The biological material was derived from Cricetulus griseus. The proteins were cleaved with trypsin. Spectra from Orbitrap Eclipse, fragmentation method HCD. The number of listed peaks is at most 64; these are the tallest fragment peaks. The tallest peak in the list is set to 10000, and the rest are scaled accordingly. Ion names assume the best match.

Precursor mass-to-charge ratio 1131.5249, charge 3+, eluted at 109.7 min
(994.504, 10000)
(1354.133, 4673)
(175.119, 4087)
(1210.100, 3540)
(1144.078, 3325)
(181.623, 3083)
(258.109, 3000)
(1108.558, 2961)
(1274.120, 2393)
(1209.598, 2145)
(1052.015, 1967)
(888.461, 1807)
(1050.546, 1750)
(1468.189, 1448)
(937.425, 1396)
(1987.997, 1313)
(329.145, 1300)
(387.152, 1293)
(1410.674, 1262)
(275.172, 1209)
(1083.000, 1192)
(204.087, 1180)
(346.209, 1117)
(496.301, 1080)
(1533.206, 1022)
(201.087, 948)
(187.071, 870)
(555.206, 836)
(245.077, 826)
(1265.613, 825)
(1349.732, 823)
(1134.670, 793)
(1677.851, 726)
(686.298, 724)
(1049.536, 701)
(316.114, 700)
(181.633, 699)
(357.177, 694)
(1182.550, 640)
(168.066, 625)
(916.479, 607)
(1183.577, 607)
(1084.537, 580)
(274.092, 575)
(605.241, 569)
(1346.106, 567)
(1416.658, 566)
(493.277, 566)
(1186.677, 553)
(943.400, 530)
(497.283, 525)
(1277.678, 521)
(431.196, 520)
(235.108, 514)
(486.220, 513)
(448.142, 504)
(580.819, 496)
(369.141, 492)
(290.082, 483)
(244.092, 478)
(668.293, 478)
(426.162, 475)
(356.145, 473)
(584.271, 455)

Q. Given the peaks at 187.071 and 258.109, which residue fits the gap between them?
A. Peak-to-peak difference 71.038; matches alanine (A), residue mass 71.037.

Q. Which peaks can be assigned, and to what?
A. b2 (187.071), int(EA) (201.087), int(ED) (245.077), b3 (258.109), y3 (275.172), int(C[Carbamidomethyl]E) (290.082), int(AED) (316.114), b4 (329.145), y4 (346.209), int(AAED) (387.152), int(MALD) (431.196), y5 (493.277), b6-H2O (555.206), b7-H2O (668.293), b7 (686.298), y16++ (888.461), y9 (937.425), y18++ (994.504), y19++ (1052.015), y20++ (1108.558), y21++ (1144.078), y22++ (1209.598), y22++ isotope (1210.100), y23-NH3++ (1265.613), y23++ (1274.120), y24++ (1354.133), y25++ (1410.674), y26++ (1468.189), y18 (1987.997)

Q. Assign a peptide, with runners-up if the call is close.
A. GEAAEDLC[Carbamidomethyl]EMALDPDLLLLRDDGEEEFAGAK, confident, 99%

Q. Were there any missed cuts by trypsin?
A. After R20; 1 in total.

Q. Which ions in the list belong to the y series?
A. y3, y4, y5, y9, y16, y18, y19, y20, y21, y22, y23, y24, y25 and y26.